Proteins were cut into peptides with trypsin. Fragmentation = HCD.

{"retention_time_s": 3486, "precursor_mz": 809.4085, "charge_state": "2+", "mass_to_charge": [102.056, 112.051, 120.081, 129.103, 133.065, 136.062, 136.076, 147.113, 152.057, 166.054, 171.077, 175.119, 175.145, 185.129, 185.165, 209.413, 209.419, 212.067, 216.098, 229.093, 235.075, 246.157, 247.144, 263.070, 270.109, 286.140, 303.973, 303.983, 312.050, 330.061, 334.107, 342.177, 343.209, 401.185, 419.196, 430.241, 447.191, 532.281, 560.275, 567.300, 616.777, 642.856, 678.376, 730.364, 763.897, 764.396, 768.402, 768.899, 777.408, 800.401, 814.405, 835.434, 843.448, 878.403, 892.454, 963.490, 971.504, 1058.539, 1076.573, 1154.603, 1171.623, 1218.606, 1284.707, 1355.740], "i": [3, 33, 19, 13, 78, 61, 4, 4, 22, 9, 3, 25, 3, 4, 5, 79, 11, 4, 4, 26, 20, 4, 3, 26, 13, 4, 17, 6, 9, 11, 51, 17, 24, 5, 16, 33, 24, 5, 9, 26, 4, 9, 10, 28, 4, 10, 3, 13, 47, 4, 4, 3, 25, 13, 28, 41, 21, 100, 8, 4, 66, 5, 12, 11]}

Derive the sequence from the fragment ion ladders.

The precursor appears at m/z 809.4085 with charge 2+; its neutral mass is 1616.802 Da.

Take water plus a proton (19.018) as the start and read the y series from the C-terminus:
y1 175.119: +156.101 = R
y2 246.157: +71.038 = A
y3 343.209: +97.052 = P
y4 430.241: +87.032 = S
y5 567.300: +137.059 = H
y6 730.364: +163.064 = Y
y7 843.448: +113.084 = L/I
y8 971.504: +128.056 = Q
y9 1058.539: +87.035 = S
y10 1171.623: +113.084 = L/I
y11 1284.707: +113.084 = L/I
y12 1355.740: +71.033 = A
Gap from the last y ion to MH+: 262.07 = a mass that would fit D + M(+15.99), or M + M

b ions read from the N-terminal end; the starting point is a proton (1.007):
b2 263.070: +262.063 = a mass that would fit D + M(+15.99), or M + M
b3 334.107: +71.037 = A
b4 447.191: +113.084 = L/I
b5 560.275: +113.084 = L/I

These singly charged ions give only part of the sequence: [gap 262.063]ALLSQLYHSPAR. Mass does not tell L from I, so L stands for either.

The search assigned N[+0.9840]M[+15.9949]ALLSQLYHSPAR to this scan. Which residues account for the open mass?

262.063: N[+0.9840]M[+15.9949], 262.062 by calculation
The peptide's calculated mass is 1616.798 Da.

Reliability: very high
Peak assignments: 1058.54 y9, 1171.62 y10, 334.11 b3, 777.41 parent-CH4SO²⁺, 430.24 y4, 730.36 y6, 263.07 b2, 567.30 y5, 843.45 y7, 175.12 y1, 343.21 y3, 447.19 b4, 971.50 y8, 235.08 a2, 419.20 a4, 270.11 b3-CH4SO, 1284.71 y11, 1355.74 y12, 678.38 y12²⁺, 560.28 b5, 642.86 y11²⁺, 532.28 a5, 800.40 parent-H2O²⁺, 216.10 internal SQ, 246.16 y2, 136.08 imm. Y, 1154.60 y10-NH3, 185.13 internal AL